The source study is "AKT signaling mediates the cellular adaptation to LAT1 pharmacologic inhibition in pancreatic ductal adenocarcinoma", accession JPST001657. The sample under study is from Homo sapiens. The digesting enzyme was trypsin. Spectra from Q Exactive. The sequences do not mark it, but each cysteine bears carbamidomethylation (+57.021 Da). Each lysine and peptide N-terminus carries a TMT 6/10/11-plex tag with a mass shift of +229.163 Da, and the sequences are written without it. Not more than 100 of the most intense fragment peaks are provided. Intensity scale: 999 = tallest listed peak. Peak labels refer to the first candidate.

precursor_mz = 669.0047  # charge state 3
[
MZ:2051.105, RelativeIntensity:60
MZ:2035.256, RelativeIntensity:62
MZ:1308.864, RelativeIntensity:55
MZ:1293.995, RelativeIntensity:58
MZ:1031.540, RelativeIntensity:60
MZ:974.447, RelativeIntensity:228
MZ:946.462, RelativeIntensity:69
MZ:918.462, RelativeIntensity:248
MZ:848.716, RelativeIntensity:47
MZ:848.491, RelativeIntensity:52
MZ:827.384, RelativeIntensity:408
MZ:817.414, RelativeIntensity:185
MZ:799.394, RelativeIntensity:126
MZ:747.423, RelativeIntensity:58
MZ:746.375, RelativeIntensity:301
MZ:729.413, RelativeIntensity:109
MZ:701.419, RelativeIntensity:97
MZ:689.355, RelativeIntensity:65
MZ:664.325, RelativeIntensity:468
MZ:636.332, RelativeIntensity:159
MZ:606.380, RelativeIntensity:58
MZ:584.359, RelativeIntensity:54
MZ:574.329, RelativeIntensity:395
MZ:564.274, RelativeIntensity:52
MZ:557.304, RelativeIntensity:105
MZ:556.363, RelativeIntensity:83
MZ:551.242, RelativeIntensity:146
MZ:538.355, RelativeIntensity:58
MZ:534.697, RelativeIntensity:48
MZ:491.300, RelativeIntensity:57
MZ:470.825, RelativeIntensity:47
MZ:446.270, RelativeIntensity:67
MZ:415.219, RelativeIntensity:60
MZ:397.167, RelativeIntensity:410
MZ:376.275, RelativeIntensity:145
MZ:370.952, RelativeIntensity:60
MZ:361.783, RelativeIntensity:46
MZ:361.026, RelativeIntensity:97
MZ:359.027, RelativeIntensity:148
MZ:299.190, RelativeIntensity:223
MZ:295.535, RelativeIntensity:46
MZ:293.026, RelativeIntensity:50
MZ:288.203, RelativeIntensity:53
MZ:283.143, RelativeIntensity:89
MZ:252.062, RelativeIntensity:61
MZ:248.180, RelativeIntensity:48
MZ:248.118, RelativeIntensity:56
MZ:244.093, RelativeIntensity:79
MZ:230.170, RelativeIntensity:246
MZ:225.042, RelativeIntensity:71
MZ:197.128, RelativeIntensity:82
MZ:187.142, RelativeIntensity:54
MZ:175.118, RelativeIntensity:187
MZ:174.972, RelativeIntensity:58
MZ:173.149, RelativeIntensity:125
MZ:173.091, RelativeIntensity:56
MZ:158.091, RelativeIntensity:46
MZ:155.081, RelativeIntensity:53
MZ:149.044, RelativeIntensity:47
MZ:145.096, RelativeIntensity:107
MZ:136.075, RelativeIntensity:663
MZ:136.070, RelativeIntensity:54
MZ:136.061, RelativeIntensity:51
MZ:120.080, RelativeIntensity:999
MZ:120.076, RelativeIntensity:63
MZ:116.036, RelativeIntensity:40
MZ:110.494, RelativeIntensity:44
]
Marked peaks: 175.12 (y1 +R) | 288.20 (y2 +L) | 446.27 (y4 +GT) | 574.33 (y5 +Q) | 689.36 (y6 +D) | 746.38 (y7 +G) | 817.41 (y8 +A) | 918.46 (y9 +T) | 1031.54 (y10 +L) | 397.17 (b1 +S[Phospho]) | 551.24 (b3 +PG) | 664.33 (b4 +L) | 827.38 (b5 +Y) | 974.45 (b6 +F) | 158.09 (y1-17) | 557.30 (y5-17) | 799.39 (y8-18) | 729.41 (b5-98) | 636.33 (a4) | 946.46 (a6) | 145.10 (int. TA-28) | 155.08 (int. PG) | 173.09 (int. TA) | 244.09 (int. DQ) | 120.08 (imm(F)) | 136.08 (imm(Y)) | 230.17 (cleaved tag)
Interpretation: S[Phospho]PGLYFLTAGDQGTLR (99%)
Precursor error: +0.1 ppm
Backbone bonds with an ion: 13 of 15
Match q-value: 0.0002
From protein: Transducin beta-like protein 3 (TBL3, Q12788)
Position in protein: 257-272
Taxon: Homo sapiens
Precursor neutral mass: 2003.992 Da